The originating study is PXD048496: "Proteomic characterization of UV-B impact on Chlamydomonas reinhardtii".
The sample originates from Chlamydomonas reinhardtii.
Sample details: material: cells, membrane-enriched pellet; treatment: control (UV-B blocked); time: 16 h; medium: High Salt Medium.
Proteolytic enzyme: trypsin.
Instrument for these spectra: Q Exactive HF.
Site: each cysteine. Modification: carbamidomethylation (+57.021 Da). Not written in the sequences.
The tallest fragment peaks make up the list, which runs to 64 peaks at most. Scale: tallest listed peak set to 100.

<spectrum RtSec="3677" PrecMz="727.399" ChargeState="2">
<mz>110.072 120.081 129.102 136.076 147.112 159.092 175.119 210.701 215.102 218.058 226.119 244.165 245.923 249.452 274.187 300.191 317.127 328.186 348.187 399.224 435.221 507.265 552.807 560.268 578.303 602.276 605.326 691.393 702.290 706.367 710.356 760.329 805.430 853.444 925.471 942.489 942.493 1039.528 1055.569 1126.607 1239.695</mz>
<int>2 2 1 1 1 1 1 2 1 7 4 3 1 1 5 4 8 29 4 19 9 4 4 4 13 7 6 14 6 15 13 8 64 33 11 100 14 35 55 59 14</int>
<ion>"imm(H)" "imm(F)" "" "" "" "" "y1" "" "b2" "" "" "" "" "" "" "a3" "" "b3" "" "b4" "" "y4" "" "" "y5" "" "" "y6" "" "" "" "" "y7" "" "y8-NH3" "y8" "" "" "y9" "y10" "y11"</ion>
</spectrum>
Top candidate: (fo)-SVLAIHNIAFQGR, 90%
Formula: C65H104N20O18 | Monoisotopic mass: 1452.7837 Da | Matched intensity: 67% | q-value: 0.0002